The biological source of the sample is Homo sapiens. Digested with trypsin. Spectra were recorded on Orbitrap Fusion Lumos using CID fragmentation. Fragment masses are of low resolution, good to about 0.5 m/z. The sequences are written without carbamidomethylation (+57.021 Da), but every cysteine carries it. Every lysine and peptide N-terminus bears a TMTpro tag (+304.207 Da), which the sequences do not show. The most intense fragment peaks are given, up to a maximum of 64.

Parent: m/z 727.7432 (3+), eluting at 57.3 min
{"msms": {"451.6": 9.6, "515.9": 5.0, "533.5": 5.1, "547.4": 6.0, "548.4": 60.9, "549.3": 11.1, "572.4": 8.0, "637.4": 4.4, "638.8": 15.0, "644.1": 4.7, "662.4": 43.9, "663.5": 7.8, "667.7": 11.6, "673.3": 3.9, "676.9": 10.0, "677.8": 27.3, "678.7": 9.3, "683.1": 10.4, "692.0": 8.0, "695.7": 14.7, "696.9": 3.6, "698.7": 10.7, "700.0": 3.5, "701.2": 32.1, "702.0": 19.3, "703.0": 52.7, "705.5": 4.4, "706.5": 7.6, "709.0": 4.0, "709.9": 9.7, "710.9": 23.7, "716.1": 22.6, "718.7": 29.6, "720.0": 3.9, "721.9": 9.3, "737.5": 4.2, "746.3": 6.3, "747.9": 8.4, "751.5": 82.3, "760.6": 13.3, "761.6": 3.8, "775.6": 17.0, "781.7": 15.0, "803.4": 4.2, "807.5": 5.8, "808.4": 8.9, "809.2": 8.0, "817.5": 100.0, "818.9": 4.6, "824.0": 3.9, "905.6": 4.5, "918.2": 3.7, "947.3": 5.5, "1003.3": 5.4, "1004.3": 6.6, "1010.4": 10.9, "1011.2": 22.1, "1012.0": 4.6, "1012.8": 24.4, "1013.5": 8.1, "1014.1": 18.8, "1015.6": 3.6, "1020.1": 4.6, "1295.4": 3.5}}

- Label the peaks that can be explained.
  - 548.4: y2
- 662.4: y3
- 905.6: y6
- 947.3: b6
- 638.8: b9++
- 667.7: b10++
- 710.9: b11++
- 760.6: b12++
- 817.5: b13++
- 572.4: b8-H2O++
- 751.5: b12-H2O++
- 808.4: b13-H2O++
- 721.9: prec-H2O+++
- 549.3: y2 isotope
- 663.5: y3 isotope

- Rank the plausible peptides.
  HGLTYATIDGSVNPK (99%)

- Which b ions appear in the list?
  b6, b9, b10, b11, b12 and b13.

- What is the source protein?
  Transcription termination factor 2 (TTF2, Q9UNY4), residues 1032 to 1046.

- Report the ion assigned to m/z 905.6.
  What appears at m/z 905.6 is y6, namely the last 6 residues (GSVNPK), charge 1+.